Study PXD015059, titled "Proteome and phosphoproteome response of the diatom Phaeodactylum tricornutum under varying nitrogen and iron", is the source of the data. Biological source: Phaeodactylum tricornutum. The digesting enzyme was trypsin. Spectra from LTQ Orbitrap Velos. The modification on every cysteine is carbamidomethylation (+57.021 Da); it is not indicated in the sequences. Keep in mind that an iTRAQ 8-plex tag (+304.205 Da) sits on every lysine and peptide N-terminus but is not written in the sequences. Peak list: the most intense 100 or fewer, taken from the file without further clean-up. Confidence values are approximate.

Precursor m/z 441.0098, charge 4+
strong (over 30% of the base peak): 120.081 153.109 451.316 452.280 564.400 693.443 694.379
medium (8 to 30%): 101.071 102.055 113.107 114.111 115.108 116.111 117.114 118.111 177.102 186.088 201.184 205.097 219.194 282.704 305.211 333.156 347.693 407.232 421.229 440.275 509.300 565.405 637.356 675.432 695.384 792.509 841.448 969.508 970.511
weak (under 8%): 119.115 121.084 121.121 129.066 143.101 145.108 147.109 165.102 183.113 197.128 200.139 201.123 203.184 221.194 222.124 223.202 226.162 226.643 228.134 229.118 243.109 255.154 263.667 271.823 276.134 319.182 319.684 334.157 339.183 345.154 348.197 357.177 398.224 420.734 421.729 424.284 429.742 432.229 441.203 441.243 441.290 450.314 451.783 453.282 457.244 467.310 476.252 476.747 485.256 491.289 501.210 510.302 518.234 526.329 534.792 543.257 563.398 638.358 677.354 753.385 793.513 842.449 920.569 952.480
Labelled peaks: 451.316 y1 +K, 226.162 y1++, 564.400 y2 +L, 282.704 y2++, 693.443 y3 +E, 792.509 y4 +V, 920.569 y5 +Q, 452.280 b1 +F, 509.300 b2 +G, 637.356 b3 +Q, 694.379 b4 +G, 841.448 b5 +F, 969.508 b6 +Q, 675.432 y3-H2O, 451.783 y5-H2O++, 491.289 b2-H2O, 677.354 b4-NH3, 952.480 b6-NH3, 424.284 a1, 177.102 GF-CO internal, 186.088 GQ internal, 200.139 QV-CO internal, 201.123 VE-CO internal, 205.097 GF internal, 228.134 QV internal, 229.118 VE internal, 243.109 GQG internal, 276.134 FQ internal, 333.156 QGF internal, 357.177 QVE internal, 101.071 immonium Q, 102.055 immonium E, 305.211 tag ion, 113.107 reporter ion, 114.111 reporter ion, 115.108 reporter ion, 116.111 reporter ion, 117.114 reporter ion, 118.111 reporter ion, 119.115 reporter ion, 121.121 reporter ion, 334.157 QGF internal isotope, 453.282 b1 isotope, 510.302 b2 isotope, 565.405 y2 isotope, 638.358 b3 isotope, 695.384 b4 isotope, 793.513 y4 isotope, 842.449 b5 isotope, 970.511 b6 isotope
Likeliest peptide: FGQGFQVELK (prob. 0.99)
Mods: only the fixed ones
Chemical formula: C68[13C]14H129N19[15N]2O21
Precursor error: +1.1 ppm
Explained intensity: 64%
Bond coverage: 9 of 9
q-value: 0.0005
Source protein: ABC transporter domain-containing protein (PTTT1_LOCUS16744, A0A8J9X2W3)
Measured neutral mass: 1760.010 Da